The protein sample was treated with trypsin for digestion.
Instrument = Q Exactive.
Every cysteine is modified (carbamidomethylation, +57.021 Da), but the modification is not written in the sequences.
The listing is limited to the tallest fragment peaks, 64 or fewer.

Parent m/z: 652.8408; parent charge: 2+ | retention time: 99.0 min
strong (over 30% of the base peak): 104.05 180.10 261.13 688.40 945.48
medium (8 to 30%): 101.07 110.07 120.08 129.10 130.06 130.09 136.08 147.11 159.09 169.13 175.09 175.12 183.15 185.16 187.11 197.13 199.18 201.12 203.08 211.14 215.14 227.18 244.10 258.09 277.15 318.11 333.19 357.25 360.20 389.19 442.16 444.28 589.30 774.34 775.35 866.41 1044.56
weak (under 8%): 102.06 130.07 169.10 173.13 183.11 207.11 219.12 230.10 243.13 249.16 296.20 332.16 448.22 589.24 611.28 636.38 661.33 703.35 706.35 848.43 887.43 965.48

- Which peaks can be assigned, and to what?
  147.11 = y1, 357.25 = y3, 444.28 = y4, 688.40 = y6, 848.43 = y7, 945.48 = y8, 1044.56 = y9, 261.13 = b2, 360.20 = b3, 129.10 = y1-H2O, 130.09 = y1-NH3, 197.13 = b2-CH4SO, 296.20 = b3-CH4SO, 332.16 = PFS internal, 589.24 = PCPFS internal, 104.05 = imm. M, 120.08 = imm. F

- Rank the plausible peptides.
  #1 LM(+15.99)VPCPFSPLK (prob. 0.99)

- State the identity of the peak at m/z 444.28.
  m/z 444.28 is y4: the last 4 residues (SPLK), charge 1+.

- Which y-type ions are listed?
  y1, y3, y4, y6, y7, y8 and y9.